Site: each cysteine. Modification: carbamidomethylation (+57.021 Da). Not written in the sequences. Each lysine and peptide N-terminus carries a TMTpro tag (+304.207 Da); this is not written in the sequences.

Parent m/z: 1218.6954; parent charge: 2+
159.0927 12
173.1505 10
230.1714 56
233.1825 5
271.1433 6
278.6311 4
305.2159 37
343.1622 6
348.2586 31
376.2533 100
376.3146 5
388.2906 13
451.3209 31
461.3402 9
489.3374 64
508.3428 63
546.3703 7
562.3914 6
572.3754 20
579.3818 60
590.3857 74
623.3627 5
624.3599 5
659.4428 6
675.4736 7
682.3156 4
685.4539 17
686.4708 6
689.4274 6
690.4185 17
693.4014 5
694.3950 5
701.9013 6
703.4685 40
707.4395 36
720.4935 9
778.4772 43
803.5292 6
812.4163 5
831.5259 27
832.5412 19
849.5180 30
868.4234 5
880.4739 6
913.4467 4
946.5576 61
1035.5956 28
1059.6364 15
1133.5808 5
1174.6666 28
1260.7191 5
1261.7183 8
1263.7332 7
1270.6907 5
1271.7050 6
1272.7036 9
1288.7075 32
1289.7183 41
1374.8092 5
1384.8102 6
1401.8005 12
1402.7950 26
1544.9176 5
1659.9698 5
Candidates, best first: {"ALTLQDLDNIWAAQAGK": "confident, 99%"}
PTMs: only the fixed ones | Chemical formula: C97[13C]14H180N24[15N]4O32 | Calculated monoisotopic mass: 2435.3670 Da | Error: +3.8 ppm | Intensity explained: 79% | From protein: Ubiquitin carboxyl-terminal hydrolase 9X (Usp9x, P70398) | Residues: 425-441 | Taxon: Mus musculus | Order not shown by the fragments: none
Peak annotations: 159.0927 imm(W), 271.1433 int AAQ, 305.2159 tag ion, 343.1622 int LDN, 348.2586 a1+, 376.2533 b1+, 451.3209 y1+, 461.3402 a2+, 489.3374 b2+, 508.3428 y2+, 562.3914 a3+, 572.3754 b3-H2O+, 579.3818 y3+, 590.3857 b3+, 675.4736 a4+, 685.4539 b4-H2O+, 689.4274 y4-H2O+, 690.4185 y4-NH3+, 703.4685 b4+, 707.4395 y4+, 778.4772 y5+, 803.5292 a5+, 831.5259 b5+, 849.5180 y6+, 946.5576 b6+, 1035.5956 y7+, 1059.6364 b7+, 1174.6666 b8+, 1260.7191 a9+, 1270.6907 b9-H2O+, 1271.7050 b9-H2O+ M+1, 1272.7036 b9-H2O+ M+2, 1288.7075 b9+, 1289.7183 b9+ M+1, 1401.8005 b10+

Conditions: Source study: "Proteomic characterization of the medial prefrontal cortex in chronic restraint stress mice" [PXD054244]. The sample was taken from Mus musculus. Experimental condition: material: medial prefrontal cortex. The protease here was trypsin. These spectra were measured on Orbitrap Fusion Lumos.